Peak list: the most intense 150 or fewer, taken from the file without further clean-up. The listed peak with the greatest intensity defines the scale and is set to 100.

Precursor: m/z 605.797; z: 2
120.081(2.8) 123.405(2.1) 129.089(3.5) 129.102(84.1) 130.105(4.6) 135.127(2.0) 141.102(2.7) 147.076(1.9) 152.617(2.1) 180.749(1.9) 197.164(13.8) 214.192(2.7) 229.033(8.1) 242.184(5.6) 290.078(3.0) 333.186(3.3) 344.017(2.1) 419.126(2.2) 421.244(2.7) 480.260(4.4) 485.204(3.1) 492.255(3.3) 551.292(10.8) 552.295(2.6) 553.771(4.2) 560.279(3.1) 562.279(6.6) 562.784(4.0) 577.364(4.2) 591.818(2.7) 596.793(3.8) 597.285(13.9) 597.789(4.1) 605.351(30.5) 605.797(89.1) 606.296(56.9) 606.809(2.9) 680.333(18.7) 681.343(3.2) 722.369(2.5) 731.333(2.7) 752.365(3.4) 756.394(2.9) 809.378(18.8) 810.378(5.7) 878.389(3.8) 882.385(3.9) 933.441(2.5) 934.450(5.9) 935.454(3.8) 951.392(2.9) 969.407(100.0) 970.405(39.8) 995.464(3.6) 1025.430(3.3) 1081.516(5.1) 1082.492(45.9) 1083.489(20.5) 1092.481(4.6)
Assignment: KIC(+57.02)EEAFARS
ID confidence: high, 99%
Not ruled out: none
Calculated monoisotopic mass: 1209.5812 Da
Intensity explained: 66%
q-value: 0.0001
Species: Homo sapiens
Order taken from the database: A8-S10
Fragment assignments:
mz,ion
120.08,imm. F
214.19,a2
242.18,b2
290.08,int C(+57.02)E
333.19,y3
480.26,y4
485.20,y8^2+
551.29,y5
552.30,y5 isotope
596.79,parent-H2O^2+
597.29,parent-NH3^2+
597.79,parent-NH3^2+ isotope
605.80,parent^2+
606.30,parent^2+ isotope
680.33,y6
731.33,b6
809.38,y7
810.38,y7 isotope
878.39,b7
951.39,y8-H2O
969.41,y8
970.41,y8 isotope
1082.49,y9
1083.49,y9 isotope

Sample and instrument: The sample was sourced from Homo sapiens. Cleaved with Lys-N. These are HCD spectra acquired on Orbitrap Eclipse.